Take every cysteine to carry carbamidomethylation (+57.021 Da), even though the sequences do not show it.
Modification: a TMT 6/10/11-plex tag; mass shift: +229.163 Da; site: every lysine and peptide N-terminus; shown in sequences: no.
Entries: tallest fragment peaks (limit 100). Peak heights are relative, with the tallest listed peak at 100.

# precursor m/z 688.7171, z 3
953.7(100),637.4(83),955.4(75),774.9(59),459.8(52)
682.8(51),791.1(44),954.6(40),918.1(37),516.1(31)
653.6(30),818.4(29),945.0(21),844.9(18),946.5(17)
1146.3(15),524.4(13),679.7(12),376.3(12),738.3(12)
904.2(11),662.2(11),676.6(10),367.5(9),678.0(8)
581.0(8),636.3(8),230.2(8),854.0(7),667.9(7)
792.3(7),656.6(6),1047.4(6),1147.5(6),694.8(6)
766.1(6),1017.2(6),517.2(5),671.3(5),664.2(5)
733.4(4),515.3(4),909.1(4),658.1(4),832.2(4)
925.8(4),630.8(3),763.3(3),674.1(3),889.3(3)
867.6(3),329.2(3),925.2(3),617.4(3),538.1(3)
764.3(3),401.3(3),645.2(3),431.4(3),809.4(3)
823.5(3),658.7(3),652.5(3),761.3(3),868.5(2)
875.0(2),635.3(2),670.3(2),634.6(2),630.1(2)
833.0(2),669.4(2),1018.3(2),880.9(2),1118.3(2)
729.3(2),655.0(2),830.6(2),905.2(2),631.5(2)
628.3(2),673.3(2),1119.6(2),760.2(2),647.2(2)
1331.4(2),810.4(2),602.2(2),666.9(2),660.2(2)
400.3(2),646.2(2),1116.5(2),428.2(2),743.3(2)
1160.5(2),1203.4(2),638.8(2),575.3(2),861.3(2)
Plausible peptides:
  GNDCDLLEGQKK [99%]
Modified residues: only the fixed ones
Molecular formula: C79[13C]12H153N20[15N]3O28S
Monoisotopic mass: 2063.1290 Da
Error: +0.2 ppm
Share of listed intensity explained: 48%
Bonds covered: 11 of 11
From protein: Protein odr-4 homolog (Odr4, Q4PJX1)
Species: Mus musculus
Identified fragments:
| m/z | ion |
|---|---|
| 637.4 | y7(2+) |
| 774.9 | y9(2+) |
| 459.8 | y4(2+) |
| 682.8 | p-18(3+) |
| 791.1 | b5 |
| 918.1 | y4 |
| 516.1 | b3 |
| 844.9 | b11(2+) |
| 1146.3 | b8 |
| 524.4 | y5(2+) |
| 376.3 | y1 |
| 904.2 | b6 |
| 367.5 | y2(2+) |
| 581.0 | y6(2+) |
| 792.3 | b5 M+1 |
| 1047.4 | y5 |
| 1147.5 | b8 M+1 |
| 694.8 | y8(2+) |
| 1017.2 | b7 |
| 517.2 | b3 M+1 |
| 733.4 | y2 |
| 889.3 | y11(2+) |
| 401.3 | b2 |
| 1018.3 | b7 M+1 |
| 905.2 | b6 M+1 |
| 1331.4 | b10 |
| 1203.4 | b9 |

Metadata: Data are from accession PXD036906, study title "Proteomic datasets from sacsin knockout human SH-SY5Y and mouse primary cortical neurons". The sample is from Mus musculus. The protease here was trypsin. The fragmentation method was CID. Expect fragment mass errors of up to 0.5 m/z.